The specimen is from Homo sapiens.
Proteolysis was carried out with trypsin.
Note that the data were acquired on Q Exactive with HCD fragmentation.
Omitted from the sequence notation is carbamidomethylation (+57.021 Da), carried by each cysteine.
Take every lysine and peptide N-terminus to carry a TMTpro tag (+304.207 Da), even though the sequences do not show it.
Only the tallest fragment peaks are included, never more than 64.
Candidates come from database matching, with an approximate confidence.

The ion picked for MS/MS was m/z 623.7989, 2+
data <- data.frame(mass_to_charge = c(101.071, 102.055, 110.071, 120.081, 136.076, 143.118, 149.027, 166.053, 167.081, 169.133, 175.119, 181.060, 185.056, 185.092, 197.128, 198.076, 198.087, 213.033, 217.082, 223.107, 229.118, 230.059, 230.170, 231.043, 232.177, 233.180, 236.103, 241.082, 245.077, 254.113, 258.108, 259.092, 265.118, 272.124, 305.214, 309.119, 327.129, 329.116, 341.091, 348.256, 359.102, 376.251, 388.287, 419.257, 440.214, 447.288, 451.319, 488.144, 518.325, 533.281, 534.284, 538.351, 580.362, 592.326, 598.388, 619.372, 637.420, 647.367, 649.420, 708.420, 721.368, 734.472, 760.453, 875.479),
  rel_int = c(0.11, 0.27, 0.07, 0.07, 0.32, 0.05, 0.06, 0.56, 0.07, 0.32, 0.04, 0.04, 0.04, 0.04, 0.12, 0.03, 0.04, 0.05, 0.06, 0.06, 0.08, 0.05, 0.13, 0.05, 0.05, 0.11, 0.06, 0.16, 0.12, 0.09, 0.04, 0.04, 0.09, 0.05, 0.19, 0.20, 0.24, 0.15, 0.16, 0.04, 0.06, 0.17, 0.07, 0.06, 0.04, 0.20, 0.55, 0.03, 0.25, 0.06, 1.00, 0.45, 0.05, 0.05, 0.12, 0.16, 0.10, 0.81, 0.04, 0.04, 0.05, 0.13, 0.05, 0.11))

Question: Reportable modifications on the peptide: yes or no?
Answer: Yes. To be listed: oxidation on M8.

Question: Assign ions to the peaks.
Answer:
- 166.05: y1
- 329.12: y2
- 419.26: b1
- 534.28: b2
- 647.37: b3
- 102.06: y1-CH4SO
- 265.12: y2-CH4SO
- 619.37: a3
- 254.11: internal-PSS-H2O
- 272.12: internal-PSS
- 136.08: immonium Y
- 305.21: cleaved tag

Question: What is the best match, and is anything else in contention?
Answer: NDIPSSYM(ox)
Confidence in the match: 95%

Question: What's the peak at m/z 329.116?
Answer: m/z 329.116 is identified as y2, representing the last 2 residues (YM), charge 1+.